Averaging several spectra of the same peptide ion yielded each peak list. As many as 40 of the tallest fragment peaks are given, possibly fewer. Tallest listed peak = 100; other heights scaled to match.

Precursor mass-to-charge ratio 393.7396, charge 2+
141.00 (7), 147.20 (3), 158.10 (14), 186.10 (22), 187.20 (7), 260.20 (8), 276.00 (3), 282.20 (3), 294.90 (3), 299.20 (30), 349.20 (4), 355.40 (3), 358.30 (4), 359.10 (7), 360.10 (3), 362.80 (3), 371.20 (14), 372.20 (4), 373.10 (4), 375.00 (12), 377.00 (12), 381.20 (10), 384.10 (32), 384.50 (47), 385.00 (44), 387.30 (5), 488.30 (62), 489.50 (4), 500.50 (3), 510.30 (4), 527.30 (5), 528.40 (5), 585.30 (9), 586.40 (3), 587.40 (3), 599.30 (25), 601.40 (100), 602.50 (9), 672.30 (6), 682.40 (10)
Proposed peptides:
- NALVELK	confident
Formula: C35H63N9O11
Theoretical neutral mass: 785.4647 Da
Intensity explained: 60%
Protein's organism: Schizosaccharomyces pombe
Assigned peaks:
141.00 7 ?
147.20 3 y1
158.10 14 a2
186.10 22 b2
187.20 7 ?
260.20 8 y2
276.00 3 ?
282.20 3 b3-NH3
294.90 3 ?
299.20 30 b3
349.20 4 ?
355.40 3 ?
358.30 4 ?
359.10 7 ?
360.10 3 ?
362.80 3 ?
371.20 14 y3-H2O
372.20 4 ?
373.10 4 ?
375.00 12 ?
377.00 12 ?
381.20 10 b4-NH3
384.10 32 ?
384.50 47 precursor-H2O(2+)
385.00 44 ?
387.30 5 ?
488.30 62 y4
489.50 4 ?
500.50 3 ?
510.30 4 b5-NH3
527.30 5 b5
528.40 5 ?
585.30 9 ?
586.40 3 ?
587.40 3 ?
599.30 25 ?
601.40 100 y5
602.50 9 y5 isotope
672.30 6 ?
682.40 10 ?

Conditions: organism=Schizosaccharomyces pombe. Fragmentation = CID. Fragments were measured at unit resolution, so match them within 0.5 m/z.